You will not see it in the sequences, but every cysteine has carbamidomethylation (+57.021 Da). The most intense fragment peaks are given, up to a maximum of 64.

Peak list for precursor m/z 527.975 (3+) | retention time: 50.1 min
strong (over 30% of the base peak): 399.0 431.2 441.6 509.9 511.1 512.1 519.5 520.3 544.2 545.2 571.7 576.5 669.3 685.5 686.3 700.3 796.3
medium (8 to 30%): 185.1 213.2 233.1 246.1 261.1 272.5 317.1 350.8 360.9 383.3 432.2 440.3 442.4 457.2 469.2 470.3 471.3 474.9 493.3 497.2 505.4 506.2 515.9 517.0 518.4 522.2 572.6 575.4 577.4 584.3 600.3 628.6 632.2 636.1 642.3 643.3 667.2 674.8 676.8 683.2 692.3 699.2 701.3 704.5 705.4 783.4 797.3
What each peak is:
y2 +AR	246.1
y3 +A	317.1
y4 +N	431.2
y5 +L	544.2
y6 +V	643.3
y7 +G	700.3
y13++	571.7
y14++ +G	600.3
y16++ +VA	685.5
b2 +IV	213.2
b10	783.4
b11++ +V	441.6
b12++ +G	470.3
b14++ +VL	576.5
b16++ +NA	669.3
b17++ +A	704.5
y7-NH3	683.2
a2	185.1
b10-H2O++ or b4	383.3
y4 iso1	432.2
y7 iso1	701.3
Best candidate: IVVAGAGSAGVGVLNAAR
How sure: 0.99
Elemental formula: C68H120N22O21
Theoretical neutral mass: 1580.8998 Da
Cleavages seen: 11 of 17
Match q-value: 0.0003
Order taken from the database: I1-V2, V3-A4, A6-G10

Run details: Digest: trypsin. The method of fragmentation was CID. Expect fragment mass errors of up to 0.5 m/z.